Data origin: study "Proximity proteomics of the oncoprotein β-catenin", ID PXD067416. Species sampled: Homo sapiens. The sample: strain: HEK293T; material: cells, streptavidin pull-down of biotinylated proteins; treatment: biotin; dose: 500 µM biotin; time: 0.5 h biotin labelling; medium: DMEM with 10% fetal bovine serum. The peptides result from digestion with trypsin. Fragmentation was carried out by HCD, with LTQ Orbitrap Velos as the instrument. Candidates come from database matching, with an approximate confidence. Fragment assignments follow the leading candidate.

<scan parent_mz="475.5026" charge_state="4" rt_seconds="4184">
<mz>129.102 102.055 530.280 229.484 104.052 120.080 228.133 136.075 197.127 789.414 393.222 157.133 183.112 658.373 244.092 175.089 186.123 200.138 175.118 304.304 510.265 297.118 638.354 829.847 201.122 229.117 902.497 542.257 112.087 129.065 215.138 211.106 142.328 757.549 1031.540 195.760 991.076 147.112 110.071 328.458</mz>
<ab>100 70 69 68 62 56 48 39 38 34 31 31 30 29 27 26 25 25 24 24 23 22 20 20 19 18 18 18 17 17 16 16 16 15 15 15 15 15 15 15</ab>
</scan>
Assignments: 102.055: immonium E, 104.052: immonium M, 110.071: immonium H, 112.087: immonium R-NH3, 120.080: immonium F, 175.118: y1, 200.138: a2, 211.106: b2-NH3, 228.133: b2, 393.222: y3, 530.280: y4, 542.257: b5, 658.373: y5, 789.414: y6, 902.497: y7, 1031.540: y8
What it could be:
  LNEANLNVELMKHFAR (confidence 0.99)
Modified residues: none
Theoretical neutral mass: 1897.9833 Da
Bonds covered: 9 of 15
From protein: N-terminal kinase-like protein (SCYL1, Q96KG9)
Protein's organism: Homo sapiens
Neutral mass: 1897.981 Da
Stretches of unproven order: L1-N2, E3-N5, L6-V8, F14-A15